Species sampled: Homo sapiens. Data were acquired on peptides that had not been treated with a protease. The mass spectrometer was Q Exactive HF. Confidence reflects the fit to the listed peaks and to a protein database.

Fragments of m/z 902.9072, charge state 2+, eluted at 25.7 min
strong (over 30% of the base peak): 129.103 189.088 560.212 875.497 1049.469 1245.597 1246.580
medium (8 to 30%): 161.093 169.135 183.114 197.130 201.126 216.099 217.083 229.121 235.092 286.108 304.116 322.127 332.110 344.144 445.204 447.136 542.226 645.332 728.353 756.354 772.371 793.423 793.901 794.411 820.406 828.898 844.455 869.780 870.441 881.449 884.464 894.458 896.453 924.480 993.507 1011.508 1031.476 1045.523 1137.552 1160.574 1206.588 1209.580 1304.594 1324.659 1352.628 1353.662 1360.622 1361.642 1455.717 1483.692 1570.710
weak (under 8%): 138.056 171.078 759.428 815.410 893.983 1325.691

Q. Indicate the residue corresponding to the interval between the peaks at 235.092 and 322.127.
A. Gap 87.035: serine (S), residue mass 87.032.

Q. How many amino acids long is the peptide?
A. The peptide is 18 residues long.

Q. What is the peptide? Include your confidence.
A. {"LDDTDPVPRGAGSAMSTD": "confident"}

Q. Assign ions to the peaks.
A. y13 at 1245.597; y11 at 1049.469; int. ST at 189.088; b5 at 560.212; y2 at 235.092; b14 at 1352.628; b3 at 344.144; b15 at 1483.692; y2-H2O at 217.083; b2 at 229.121; b7 at 756.354; int. PV at 197.130; y14 at 1360.622; a2 at 201.126; a14 at 1324.659; y3-H2O at 304.116; int. PV-CO at 169.135; int. AGS at 216.099; int. DDTD at 447.136; b11 at 1137.552; int. DDT at 332.110; b16 at 1570.710; int. ST-CO at 161.093; y11-H2O at 1031.476; y3 at 322.127; int. ST-H2O at 171.078